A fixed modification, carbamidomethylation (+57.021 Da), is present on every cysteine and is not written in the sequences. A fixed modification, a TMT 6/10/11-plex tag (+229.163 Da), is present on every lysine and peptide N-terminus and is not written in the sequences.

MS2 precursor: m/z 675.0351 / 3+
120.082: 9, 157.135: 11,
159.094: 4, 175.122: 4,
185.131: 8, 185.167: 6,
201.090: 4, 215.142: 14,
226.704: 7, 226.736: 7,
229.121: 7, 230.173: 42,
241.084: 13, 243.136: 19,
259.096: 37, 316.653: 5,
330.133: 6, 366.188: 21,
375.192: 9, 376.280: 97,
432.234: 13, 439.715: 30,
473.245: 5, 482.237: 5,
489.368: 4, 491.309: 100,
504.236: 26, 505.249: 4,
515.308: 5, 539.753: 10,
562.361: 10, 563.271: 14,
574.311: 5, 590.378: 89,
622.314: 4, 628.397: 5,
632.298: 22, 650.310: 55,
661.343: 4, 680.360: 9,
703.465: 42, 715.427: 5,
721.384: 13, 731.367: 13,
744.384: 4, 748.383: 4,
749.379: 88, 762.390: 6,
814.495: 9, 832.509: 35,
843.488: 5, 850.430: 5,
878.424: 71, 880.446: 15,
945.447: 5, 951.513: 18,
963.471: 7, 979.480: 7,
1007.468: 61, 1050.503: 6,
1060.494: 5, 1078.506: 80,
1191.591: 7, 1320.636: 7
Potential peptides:
* SDMSVEEAIELVDK, probability 99%
Elemental formula: C81[13C]8H149N17[15N]2O31S; Calculated mass: 2022.0597 Da; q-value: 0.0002; Order taken from the database: S1-D2
Annotated peaks: int AI-CO 157.14; int AI 185.13; int EA 201.09; int IE-CO 215.14; int VE 229.12; whole tag 230.17; int EE-H2O 241.08; int IE 243.14; int EE 259.10; int EEA 330.13; y1 376.28; b2 432.23; y2 491.31; b3 563.27; y3 590.38; a4 622.31; b4-H2O 632.30; b4 650.31; y4 703.47; a5 721.38; b5-H2O 731.37; b5 749.38; y5-H2O 814.50; y5 832.51; a6 850.43; b6 878.42; a7 979.48; b7 1007.47; a8 1050.50; b8-H2O 1060.49; b8 1078.51; b9 1191.59; b10 1320.64

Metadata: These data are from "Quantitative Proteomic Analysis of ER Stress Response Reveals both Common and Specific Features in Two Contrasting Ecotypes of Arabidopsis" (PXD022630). The sample derives from Arabidopsis thaliana. Cleavage enzyme: trypsin. Mass spectrometer Q Exactive, fragmentation HCD.